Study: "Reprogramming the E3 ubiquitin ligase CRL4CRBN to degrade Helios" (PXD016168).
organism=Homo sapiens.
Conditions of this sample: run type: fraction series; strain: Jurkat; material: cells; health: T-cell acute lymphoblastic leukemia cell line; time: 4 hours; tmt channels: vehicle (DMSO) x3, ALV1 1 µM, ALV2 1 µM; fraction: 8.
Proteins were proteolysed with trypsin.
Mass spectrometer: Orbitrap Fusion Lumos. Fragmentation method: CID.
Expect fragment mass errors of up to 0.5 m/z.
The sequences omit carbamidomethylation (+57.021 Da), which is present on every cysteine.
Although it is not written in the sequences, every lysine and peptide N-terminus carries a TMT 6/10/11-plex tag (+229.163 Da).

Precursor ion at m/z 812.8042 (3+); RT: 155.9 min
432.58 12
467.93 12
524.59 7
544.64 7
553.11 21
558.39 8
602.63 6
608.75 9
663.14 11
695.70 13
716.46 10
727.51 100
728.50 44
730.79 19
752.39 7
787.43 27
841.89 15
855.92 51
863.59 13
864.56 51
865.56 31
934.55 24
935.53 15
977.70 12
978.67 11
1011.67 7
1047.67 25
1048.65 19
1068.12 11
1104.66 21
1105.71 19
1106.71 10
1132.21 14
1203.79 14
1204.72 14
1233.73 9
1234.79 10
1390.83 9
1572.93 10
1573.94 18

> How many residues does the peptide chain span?
20 amino acid residues.

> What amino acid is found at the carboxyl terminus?
Arginine, R.

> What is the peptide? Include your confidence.
SLQTGFAIGVQQLHPTLIQR (firm)

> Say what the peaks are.
y6+ at 727.51; y7+ at 864.56; y8+ at 977.70; y9+ at 1105.71; y10+ at 1233.73; y12++ at 695.70; y13++ at 752.39; y14+ at 1573.94; b3+ at 558.39; b5+ at 716.46; b6+ at 863.59; b7+ at 934.55; b7++ at 467.93; b8+ at 1047.67; b8++ at 524.59; b9+ at 1104.66; b10+ at 1203.79; b10++ at 602.63; b12++ at 730.79; b13+ at 1572.93; b14++ at 855.92; y14++ or b13++ at 787.43; y6+ M+1 at 728.50; y7+ M+1 at 865.56; b7+ M+1 at 935.53; b8+ M+1 at 1048.65; y9+ M+1 at 1106.71; b10+ M+1 at 1204.72

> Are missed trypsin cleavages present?
Zero missed sites.

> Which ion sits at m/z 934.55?
m/z 934.55 is assigned as b7+, that is, the first 7 residues (SLQTGFA), charge 1+.

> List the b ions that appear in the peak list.
b3, b5, b6, b7, b8, b9, b10, b12, b13 and b14.

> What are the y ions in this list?
y6, y7, y8, y9, y10, y12, y13 and y14.